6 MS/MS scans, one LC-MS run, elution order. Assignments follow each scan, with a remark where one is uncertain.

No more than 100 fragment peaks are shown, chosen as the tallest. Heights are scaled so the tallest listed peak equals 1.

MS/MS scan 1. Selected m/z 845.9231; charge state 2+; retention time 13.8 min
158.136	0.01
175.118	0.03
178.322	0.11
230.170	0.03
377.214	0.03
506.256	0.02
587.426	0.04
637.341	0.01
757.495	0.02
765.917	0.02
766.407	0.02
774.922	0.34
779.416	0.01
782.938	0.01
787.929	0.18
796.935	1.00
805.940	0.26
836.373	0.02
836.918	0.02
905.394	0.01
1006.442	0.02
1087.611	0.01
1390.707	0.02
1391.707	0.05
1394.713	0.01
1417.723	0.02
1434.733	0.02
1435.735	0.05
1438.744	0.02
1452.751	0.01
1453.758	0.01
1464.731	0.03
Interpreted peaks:
- y1, 175.118
- intact tag, 230.170
- y3, 377.214
- y4, 506.256
- b1, 587.426
- b3-H3PO4, 757.495
- precursor-H3PO4²⁺, 796.935
- y7, 836.373
- precursor-H2O²⁺, 836.918
- y8-H3PO4, 905.394
- y9-H3PO4, 1006.442
- b6-H3PO4, 1087.611
Top hit: [TMT6plex]-K[TMT6plex]TS[Phospho]NSEETTR (0.90); [TMT6plex]-K[TMT6plex]T[Phospho]SNSEETTR (0.05)
The site of the modification is ambiguous.

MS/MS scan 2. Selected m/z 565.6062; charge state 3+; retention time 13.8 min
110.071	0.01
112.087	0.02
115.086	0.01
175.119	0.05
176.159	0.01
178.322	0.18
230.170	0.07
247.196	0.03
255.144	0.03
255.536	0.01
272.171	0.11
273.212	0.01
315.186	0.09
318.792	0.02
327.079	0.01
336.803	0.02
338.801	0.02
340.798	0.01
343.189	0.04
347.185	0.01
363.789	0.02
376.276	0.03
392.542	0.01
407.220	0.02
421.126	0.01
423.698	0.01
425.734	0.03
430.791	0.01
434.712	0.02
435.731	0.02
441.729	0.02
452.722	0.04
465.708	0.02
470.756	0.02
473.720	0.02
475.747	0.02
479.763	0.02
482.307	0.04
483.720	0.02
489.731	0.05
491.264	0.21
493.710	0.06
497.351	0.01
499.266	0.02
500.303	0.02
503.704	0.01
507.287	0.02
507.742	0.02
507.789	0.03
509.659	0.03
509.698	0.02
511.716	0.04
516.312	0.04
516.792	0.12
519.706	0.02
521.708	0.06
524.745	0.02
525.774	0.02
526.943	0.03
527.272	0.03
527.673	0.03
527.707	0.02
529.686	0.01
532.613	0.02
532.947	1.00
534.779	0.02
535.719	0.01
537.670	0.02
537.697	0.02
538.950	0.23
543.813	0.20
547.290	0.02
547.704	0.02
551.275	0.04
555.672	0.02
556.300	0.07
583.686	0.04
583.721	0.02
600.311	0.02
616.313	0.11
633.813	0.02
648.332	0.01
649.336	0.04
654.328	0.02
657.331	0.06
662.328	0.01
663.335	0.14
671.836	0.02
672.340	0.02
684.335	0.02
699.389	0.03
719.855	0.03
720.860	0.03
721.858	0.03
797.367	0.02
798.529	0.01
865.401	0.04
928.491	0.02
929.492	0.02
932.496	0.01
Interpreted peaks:
- immonium R-NH3, 112.087
- y1, 175.119
- intact tag, 230.170
- y2-NH3, 255.144
- y2, 272.171
- y8²⁺, 407.220
- b7-H3PO4²⁺, 470.756
- y10²⁺, 491.264
- b8-H3PO4²⁺, 499.266
- y11-H3PO4²⁺, 525.774
- precursor-H3PO4³⁺, 532.947
- b3, 547.290
- y6, 600.311
- b4-H3PO4, 616.313
- y13-H3PO4²⁺, 633.813
- y7, 657.331
- b12-H3PO4²⁺, 663.335
Top hit: [TMT6plex]-TSES[Phospho]PARGPSGSPR (0.98)

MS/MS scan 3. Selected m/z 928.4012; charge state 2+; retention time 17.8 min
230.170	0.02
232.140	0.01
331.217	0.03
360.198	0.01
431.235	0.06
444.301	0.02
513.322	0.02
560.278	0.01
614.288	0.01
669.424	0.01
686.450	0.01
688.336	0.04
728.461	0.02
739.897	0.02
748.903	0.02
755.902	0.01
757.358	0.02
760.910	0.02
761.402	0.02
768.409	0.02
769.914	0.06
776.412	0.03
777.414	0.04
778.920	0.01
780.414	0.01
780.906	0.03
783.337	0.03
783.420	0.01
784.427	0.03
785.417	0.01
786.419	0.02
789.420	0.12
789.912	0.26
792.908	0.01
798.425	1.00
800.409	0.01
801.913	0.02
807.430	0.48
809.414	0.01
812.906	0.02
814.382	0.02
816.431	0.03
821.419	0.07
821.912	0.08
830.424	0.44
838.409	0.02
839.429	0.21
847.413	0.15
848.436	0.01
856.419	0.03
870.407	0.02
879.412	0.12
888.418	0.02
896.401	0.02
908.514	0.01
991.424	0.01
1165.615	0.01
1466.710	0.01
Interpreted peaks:
- intact tag, 230.170
- y2, 232.140
- b1, 331.217
- y3, 360.198
- y4, 431.235
- b2, 444.301
- b3-H3PO4, 513.322
- y5, 560.278
- b4-H3PO4, 669.424
- y6, 688.336
- y7-H3PO4, 757.358
- precursor-H3PO4²⁺, 879.412
- precursor-CH4SO²⁺, 896.401
- y9-H3PO4, 991.424
Top hit: [TMT6plex]-TLS[Phospho]RSM[Oxidation]S[Phospho]QEAQRG (0.70); [TMT6plex]-TLS[Phospho]RS[Phospho]M[Oxidation]SQEAQRG (0.15)
The site of the modification is ambiguous.

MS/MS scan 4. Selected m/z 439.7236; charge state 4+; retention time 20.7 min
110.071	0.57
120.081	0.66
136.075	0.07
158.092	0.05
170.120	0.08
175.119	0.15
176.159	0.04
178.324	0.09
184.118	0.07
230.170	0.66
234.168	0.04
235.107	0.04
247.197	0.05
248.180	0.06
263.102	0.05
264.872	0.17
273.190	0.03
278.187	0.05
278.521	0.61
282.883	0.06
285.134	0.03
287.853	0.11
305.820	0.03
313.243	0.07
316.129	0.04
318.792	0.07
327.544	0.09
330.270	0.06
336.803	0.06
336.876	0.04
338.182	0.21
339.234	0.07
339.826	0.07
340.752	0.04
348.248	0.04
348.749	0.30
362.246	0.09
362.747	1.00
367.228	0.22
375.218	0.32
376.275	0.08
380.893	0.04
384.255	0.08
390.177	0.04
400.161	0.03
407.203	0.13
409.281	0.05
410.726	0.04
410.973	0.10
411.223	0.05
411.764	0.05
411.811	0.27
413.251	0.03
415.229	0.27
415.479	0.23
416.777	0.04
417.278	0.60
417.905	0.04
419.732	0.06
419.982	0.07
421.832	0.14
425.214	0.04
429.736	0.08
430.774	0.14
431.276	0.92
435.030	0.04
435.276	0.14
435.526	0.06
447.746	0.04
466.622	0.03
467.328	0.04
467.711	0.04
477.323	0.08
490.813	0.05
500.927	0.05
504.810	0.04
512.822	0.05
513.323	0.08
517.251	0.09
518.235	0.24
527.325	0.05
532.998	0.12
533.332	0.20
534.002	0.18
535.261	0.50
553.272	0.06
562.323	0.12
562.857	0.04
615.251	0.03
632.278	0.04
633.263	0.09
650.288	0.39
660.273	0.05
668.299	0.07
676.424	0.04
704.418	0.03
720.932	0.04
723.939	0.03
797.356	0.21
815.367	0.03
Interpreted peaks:
- immonium H, 110.071
- immonium F, 120.081
- immonium Y, 136.075
- y1-NH3, 158.092
- y1, 175.119
- b1²⁺, 184.118
- intact tag, 230.170
- internal FD-CO, 235.107
- internal FD, 263.102
- internal HF, 285.134
- b3³⁺, 287.853
- b4³⁺, 336.876
- y2, 338.182
- a1, 339.234
- b2²⁺, 362.747
- b1, 367.228
- b5³⁺, 375.218
- internal HFD, 400.161
- y3-H3PO4, 407.203
- precursor-H3PO4⁴⁺, 415.229
- precursor-H3PO4⁴⁺ isotope, 415.479
- b6³⁺, 417.905
- b3²⁺, 431.276
- y7-H3PO4²⁺, 467.711
- b4²⁺, 504.810
- y4-H3PO4, 535.261
- b5²⁺, 562.323
- y5-H3PO4, 650.288
- y6-H3PO4, 797.356
Top hit: [TMT6plex]-HK[TMT6plex]HFDQS[Phospho]YR (0.99)

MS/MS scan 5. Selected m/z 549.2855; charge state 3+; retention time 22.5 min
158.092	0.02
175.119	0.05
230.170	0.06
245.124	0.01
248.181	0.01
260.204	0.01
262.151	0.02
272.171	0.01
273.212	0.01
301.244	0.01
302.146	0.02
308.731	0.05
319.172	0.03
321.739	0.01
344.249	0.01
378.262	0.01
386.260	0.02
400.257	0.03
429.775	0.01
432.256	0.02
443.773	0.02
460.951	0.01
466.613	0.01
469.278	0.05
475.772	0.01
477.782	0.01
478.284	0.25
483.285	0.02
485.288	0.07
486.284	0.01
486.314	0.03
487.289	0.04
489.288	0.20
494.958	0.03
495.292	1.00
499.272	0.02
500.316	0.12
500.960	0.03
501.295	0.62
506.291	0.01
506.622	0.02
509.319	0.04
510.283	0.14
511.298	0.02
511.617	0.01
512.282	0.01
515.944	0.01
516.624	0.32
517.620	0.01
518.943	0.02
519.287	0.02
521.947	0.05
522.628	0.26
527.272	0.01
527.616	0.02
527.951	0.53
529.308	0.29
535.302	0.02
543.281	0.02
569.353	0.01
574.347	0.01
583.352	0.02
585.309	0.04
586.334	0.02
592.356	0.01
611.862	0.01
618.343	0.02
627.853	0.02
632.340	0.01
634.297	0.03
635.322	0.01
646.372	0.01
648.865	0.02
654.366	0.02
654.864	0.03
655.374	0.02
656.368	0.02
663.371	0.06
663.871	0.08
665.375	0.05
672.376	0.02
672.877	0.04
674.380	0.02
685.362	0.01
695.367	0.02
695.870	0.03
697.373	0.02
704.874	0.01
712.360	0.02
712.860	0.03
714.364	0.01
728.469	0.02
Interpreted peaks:
- y1-NH3, 158.092
- y1, 175.119
- intact tag, 230.170
- y2-NH3, 245.124
- y2, 262.151
- y3-NH3, 302.146
- y3, 319.172
- y4, 432.256
- b4²⁺, 475.772
- b5-H3PO4²⁺, 510.283
- y5-H2O, 511.298
- y5-NH3, 512.282
- precursor-H3PO4³⁺, 516.624
- precursor-CH4SO³⁺, 527.951
- y5, 529.308
- precursor-H2O³⁺, 543.281
- y9-H3PO4²⁺, 586.334
- y9²⁺, 635.322
- y7-H3PO4, 685.362
Top hit: [TMT6plex]-M[Oxidation]K[TMT6plex]ESS[Phospho]PLGSR (0.95)

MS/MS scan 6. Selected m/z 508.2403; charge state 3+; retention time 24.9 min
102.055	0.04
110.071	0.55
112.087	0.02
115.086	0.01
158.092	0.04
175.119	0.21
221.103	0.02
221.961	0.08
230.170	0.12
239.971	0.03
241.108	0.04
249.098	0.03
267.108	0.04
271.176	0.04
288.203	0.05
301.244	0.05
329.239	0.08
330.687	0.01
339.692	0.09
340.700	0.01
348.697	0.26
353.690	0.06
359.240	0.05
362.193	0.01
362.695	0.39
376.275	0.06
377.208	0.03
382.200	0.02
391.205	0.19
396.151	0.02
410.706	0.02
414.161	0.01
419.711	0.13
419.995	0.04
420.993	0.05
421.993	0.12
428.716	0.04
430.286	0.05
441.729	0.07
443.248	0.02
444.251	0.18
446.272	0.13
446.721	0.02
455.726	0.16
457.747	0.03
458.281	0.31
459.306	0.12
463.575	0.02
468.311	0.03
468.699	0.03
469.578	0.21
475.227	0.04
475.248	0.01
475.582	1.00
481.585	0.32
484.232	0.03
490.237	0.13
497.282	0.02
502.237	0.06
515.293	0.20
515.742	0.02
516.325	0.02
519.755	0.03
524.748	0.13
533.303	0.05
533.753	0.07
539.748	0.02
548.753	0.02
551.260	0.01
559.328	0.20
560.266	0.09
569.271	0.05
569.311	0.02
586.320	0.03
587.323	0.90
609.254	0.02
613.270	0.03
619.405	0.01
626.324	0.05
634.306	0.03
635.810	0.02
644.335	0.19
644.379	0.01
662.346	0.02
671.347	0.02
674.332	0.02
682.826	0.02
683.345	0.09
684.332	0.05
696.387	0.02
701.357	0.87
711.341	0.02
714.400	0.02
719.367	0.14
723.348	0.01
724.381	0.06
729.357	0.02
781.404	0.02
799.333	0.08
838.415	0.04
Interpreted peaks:
- immonium E, 102.055
- immonium H, 110.071
- immonium R-NH3, 112.087
- y1-NH3, 158.092
- y1, 175.119
- intact tag, 230.170
- internal EH-H2O, 249.098
- internal EH, 267.108
- y2-NH3, 271.176
- y2, 288.203
- a1, 301.244
- b1, 329.239
- b4-H2O²⁺, 353.690
- y3, 359.240
- b4²⁺, 362.695
- b5-H2O²⁺, 382.200
- b5²⁺, 391.205
- internal EEH, 396.151
- y8-H3PO4²⁺, 419.711
- a2, 430.286
- y4, 446.272
- b6-H2O²⁺, 446.721
- b6²⁺, 455.726
- b2, 458.281
- y8²⁺, 468.699
- precursor-H3PO4³⁺, 475.582
- y9-H3PO4²⁺, 484.232
- b7-H3PO4²⁺, 490.237
- precursor-H2O³⁺, 502.237
- y5-H3PO4, 515.293
- b8-H3PO4²⁺, 533.753
- y10-H3PO4²⁺, 548.753
- a3, 559.328
- b9-H3PO4²⁺, 569.271
- b3-H2O, 569.311
- b3, 587.323
- b9-H2O²⁺, 609.254
- y5, 613.270
- y6-H3PO4, 644.335
- a4, 696.387
- y7-H3PO4, 701.357
- b4, 724.381
- b5, 781.404
- y7, 799.333
- y8-H3PO4, 838.415
Top hit: [TMT6plex]-VEEHGES[Phospho]SALR (0.99)

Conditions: Sample species: Mus musculus. Sample details: strain: C57BL/6J; material: quadriceps muscle; extract: TiO2 phosphopeptide enrichment (acetyl-lysine flow-through); sex: female; mixed groups: young, aged, aged + Corylin, pooled reference. The proteins were cleaved with trypsin. Instrument of acquisition: Orbitrap Fusion Lumos.